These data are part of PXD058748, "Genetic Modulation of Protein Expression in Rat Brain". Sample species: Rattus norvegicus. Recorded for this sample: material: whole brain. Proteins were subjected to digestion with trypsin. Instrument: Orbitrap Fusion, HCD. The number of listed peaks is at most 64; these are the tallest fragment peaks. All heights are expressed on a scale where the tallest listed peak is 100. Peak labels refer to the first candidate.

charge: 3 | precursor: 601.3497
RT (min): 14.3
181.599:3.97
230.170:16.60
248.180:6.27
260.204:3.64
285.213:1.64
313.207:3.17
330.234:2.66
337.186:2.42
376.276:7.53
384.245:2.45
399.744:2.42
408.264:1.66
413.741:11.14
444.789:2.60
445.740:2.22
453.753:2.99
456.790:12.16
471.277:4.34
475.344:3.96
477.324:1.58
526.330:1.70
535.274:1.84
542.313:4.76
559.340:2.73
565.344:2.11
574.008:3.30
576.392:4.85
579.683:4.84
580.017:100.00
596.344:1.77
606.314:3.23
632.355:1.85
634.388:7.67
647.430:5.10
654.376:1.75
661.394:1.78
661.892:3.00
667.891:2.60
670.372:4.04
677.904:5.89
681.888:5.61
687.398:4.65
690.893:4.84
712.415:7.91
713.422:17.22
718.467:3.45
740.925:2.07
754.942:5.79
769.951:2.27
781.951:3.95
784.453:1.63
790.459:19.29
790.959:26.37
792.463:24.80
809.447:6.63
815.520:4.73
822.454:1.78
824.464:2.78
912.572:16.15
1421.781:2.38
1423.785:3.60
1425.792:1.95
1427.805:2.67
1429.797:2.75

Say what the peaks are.
y1 +K(+229.16) at 376.276, y2 +V at 475.344, y3 +T at 576.392, y4 +A at 647.430, y5 +A at 718.467, y6 +P at 815.520, y6^2+ at 408.264, y7 +P at 912.572, y7^2+ at 456.790, y10^2+ +AQR at 634.388, y11^2+ +S at 677.904, y12^2+ +A at 713.422, b3 +(+229.16)-M(+15.99)AS at 535.274, b4 +A at 606.314, b6^2+ +QR at 445.740, y8-17^2+ at 526.330, b2-64 at 384.245, b3-64 at 471.277, b4-64 at 542.313, b5-64 at 670.372, precursor-64^3+ at 580.017, int(PPAA) at 337.186, intact tag at 230.170

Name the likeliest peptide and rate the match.
(+229.16)-M(+15.99)ASAQRPPAATVK(+229.16)
Probability: 99%

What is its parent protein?
DNA polymerase delta subunit 3 (Pold3, A0A8I6G366), residues 512 to 524.

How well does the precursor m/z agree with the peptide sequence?
Referenced to the computed m/z of 601.3501, the error is -0.7 ppm.